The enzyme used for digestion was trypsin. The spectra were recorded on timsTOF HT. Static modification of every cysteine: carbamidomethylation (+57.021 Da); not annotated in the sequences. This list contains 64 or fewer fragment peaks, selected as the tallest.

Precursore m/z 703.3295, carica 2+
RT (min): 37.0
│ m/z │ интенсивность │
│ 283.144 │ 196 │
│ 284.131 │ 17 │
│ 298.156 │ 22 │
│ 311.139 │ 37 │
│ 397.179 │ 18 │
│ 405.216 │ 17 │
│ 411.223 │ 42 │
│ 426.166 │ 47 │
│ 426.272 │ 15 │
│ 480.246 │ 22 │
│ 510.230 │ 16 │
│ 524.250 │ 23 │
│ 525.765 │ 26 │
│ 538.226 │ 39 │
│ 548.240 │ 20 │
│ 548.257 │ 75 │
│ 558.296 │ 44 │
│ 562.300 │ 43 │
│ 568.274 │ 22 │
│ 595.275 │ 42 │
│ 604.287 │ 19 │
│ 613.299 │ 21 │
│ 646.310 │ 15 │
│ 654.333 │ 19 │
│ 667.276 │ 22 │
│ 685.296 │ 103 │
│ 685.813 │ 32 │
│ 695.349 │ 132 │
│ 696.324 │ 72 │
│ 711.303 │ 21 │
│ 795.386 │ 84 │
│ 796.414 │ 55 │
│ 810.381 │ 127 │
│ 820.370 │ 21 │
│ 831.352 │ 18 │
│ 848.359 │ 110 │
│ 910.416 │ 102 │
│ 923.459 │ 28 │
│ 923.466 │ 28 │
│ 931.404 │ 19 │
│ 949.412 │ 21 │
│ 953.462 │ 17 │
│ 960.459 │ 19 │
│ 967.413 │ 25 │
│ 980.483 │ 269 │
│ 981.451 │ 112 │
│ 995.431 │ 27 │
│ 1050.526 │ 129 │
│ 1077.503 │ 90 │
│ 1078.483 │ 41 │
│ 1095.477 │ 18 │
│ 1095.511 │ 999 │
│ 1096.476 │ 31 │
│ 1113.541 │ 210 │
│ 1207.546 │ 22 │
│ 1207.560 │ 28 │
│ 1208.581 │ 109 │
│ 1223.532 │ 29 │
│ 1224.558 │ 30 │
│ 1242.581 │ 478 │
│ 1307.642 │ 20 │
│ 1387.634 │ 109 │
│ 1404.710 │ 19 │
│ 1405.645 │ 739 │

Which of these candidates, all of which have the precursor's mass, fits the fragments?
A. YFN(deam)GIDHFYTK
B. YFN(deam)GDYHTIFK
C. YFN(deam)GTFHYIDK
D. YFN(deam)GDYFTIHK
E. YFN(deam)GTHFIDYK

Best fit: A
Matched b and y ions per candidate: 14 for A, 7 for B, 7 for C, 7 for D and 9 for E.

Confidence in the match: 99%
Marked peaks: a2 at 283.144, b2 at 311.139, y6-NH3²⁺ at 397.179, y3 at 411.223, b3 at 426.166, y9²⁺ at 548.257, y4 at 558.296, y5 at 695.349, b6 at 711.303, y6 at 810.381, b7 at 848.359, y7 at 923.459, y8 at 980.483, b8 at 995.431, y9-H2O at 1077.503, y9-NH3 at 1078.483, y9 at 1095.511, y10-H2O at 1224.558, y10 at 1242.581, prec at 1405.645